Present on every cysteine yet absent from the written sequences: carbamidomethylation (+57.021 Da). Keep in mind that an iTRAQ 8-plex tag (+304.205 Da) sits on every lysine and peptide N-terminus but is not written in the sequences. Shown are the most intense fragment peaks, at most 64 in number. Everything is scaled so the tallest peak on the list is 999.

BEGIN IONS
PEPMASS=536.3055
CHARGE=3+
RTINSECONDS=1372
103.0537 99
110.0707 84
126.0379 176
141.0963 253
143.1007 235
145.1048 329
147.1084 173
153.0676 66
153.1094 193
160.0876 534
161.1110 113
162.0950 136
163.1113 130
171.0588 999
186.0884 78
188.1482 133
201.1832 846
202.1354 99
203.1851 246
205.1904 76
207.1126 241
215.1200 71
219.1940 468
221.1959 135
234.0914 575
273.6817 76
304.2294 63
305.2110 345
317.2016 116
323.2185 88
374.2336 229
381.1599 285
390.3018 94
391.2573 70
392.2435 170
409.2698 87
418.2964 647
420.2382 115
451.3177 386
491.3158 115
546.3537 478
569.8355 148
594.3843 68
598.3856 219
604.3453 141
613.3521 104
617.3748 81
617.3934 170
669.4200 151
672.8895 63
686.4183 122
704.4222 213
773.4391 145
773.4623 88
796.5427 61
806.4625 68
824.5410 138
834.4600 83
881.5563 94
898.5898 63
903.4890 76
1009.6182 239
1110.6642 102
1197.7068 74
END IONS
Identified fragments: 305.2110 [cleaved tag] | 390.3018 [a1] | 418.2964 [b1] | 451.3177 [y1] | 546.3537 [b2] | 598.3856 [y2] | 617.3934 [b3] | 669.4200 [y3] | 686.4183 [b4-H2O] | 704.4222 [b4] | 773.4391 [b5-H2O] | 903.4890 [y5]
Peptide call: IQASSM(+15.99)AFK, probability 0.99
Molecular formula: C57[13C]14H119N17[15N]2O20S
Calculated monoisotopic mass: 1605.9010 Da
Matched intensity: 24%
Taxon: Mus musculus
Neutral mass: 1605.895 Da
Order not fixed by the main ion series: S5-M6

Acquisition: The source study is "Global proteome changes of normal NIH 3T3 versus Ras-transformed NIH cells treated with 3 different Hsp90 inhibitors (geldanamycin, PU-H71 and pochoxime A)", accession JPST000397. The sample derives from Mus musculus. Experimental condition: material: cultured fibroblast cells; time: 24 h treatment; medium: DMEM with 10% fetal bovine serum; mixed in run: normal NIH-3T3 and Ras-transformed NIH-3T3 cells treated with vehicle (DMSO), geldanamycin, PU-H71 or pochoxime A. Proteins were cut into peptides with trypsin. Instrument of acquisition: TripleTOF 5600.